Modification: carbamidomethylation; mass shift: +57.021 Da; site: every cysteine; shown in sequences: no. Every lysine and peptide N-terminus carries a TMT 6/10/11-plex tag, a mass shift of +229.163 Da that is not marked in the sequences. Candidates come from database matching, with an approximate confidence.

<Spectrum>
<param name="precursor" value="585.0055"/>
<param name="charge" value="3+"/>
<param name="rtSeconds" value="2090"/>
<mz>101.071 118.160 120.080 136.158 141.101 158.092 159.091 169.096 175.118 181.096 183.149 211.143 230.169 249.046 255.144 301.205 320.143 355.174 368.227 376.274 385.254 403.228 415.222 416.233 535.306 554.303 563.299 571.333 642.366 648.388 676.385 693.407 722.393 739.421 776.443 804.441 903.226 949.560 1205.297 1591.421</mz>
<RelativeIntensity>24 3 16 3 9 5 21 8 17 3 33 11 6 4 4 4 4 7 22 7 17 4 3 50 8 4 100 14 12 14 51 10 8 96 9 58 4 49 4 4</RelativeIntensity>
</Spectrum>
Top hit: ADFLQPLPAWPIR, near certain, 99%
Formula: C82[13C]4H130N19[15N]O19 | Calculated mass: 1751.9926 Da | Precursor mass error: +1.2 ppm | Bonds covered: 10 of 12 | Source protein: Lysosomal Pro-X carboxypeptidase (PRCP, A0A1D5PVG8) | Position in protein: 286-298 | Organism: Gallus gallus | Order not shown by the fragments: P6-L7, P11-I12
Labelled peaks: b(3) (563.30), y(6) (739.42), b(5) (804.44), b(4) (676.39), b(2) (416.23), y(8) (949.56), internal-PL-CO (183.15), immonium Q (101.07), y(3)-NH3 (368.23), immonium W (159.09), y(1) (175.12), y(3) (385.25), immonium F (120.08), a(4) (648.39), y(4) (571.33), y(5) (642.37), internal-PL (211.14), a(5) (776.44), internal-PA-CO (141.10), a(3) (535.31), internal-PA (169.10), y(6)-NH3 (722.39), internal-PAW (355.17), tag ion (230.17), y(1)-NH3 (158.09), y(4)-NH3 (554.30), b(1) (301.21)

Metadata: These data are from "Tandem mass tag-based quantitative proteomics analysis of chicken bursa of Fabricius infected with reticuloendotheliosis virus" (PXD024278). Sample organism: Gallus gallus. Sample conditions: strain: specific-pathogen-free chicken; material: bursa of Fabricius; fraction: 5. Protein digestion was performed with trypsin. Instrument and fragmentation method: Q Exactive Plus, HCD.